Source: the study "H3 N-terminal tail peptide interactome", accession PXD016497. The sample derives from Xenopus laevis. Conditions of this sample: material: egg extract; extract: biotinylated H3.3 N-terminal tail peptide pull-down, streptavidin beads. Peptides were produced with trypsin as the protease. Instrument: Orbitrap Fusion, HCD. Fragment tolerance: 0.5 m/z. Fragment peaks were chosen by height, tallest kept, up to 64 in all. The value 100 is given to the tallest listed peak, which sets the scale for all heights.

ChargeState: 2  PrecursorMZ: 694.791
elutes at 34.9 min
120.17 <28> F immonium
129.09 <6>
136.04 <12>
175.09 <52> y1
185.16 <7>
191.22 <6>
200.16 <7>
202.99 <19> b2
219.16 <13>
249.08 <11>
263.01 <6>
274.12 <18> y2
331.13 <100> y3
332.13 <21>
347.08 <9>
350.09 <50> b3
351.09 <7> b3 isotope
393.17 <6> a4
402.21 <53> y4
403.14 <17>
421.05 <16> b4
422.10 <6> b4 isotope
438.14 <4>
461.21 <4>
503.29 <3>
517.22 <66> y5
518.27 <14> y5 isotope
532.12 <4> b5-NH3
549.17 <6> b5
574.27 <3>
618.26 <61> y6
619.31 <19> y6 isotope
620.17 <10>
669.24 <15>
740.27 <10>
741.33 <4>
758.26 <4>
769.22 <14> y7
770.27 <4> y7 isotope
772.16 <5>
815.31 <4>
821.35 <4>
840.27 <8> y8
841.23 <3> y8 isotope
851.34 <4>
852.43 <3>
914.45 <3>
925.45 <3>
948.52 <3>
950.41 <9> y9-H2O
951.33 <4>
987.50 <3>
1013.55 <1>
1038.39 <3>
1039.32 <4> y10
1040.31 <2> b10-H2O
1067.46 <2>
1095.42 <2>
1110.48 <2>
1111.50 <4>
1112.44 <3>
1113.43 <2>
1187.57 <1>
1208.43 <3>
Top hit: SDFAQAC(+47.98)TDAGVR
Reliability: very likely
Mods: trioxidation on C7
Chemical formula: C54H85N17O24S
Calculated monoisotopic mass: 1387.5674 Da
Cleavages seen: 11 of 12
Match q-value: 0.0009
Order not fixed by the main ion series: S1-D2